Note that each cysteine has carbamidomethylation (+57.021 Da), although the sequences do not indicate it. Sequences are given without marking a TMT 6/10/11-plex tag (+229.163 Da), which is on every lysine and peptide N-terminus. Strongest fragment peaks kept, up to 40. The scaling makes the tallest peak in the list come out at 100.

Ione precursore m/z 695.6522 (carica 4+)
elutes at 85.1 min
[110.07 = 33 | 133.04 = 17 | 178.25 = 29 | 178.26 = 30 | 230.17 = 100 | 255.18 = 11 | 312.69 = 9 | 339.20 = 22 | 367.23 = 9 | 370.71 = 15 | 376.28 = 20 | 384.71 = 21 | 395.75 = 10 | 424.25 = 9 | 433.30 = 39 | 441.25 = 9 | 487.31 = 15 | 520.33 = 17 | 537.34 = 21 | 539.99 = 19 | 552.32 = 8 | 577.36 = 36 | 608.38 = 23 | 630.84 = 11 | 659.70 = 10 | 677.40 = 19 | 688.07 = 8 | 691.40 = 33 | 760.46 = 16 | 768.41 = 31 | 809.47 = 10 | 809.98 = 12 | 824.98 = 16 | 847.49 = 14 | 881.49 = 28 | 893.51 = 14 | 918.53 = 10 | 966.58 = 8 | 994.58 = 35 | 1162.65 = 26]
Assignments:
ion	m/z
y1 +K	376.28
y2 +G	433.30
y3 +S	520.33
y4 +G	577.36
y5 +N	691.40
y7 +GV	847.49
y8 +A	918.53
y10 +PF	1162.65
y11++ +K	760.46
y12++ +E	824.98
y13++ +H	893.51
b1 +H	367.23
b2 +G	424.25
b3 +L	537.34
b4 +A	608.38
b5 +C	768.41
b5++	384.71
b6 +L	881.49
b6++	441.25
b7 +L	994.58
b9++ +HE	630.84
b10++ +K	809.47
b10+++	539.99
a7	966.58
int(EK)	487.31
imm H	110.07
imm C(cam)	133.04
cleaved tag	230.17
b10++ 13C	809.98
Leading candidate: HGLACLLHEKPFAGVNGSGK
Estimated probability: 99%
Monoisotopic mass: 2778.5572 Da
Precursor error: +8.1 ppm
Share of listed intensity explained: 79%
Bond coverage: 17 of 19
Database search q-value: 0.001
Protein: Glutamine synthetase catalytic region (Dhaf_1327, B8G265)
Position in protein: 300-319
Species: Desulfitobacterium hafniense

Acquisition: The sample analysed here came from Desulfitobacterium hafniense DCB-2. Recorded for this sample: strain: DCB-2; material: cells; extract: OFF-Gel peptide fraction; fraction: 11. enzyme=trypsin. Instrument: Orbitrap Fusion Lumos (fragmentation by HCD).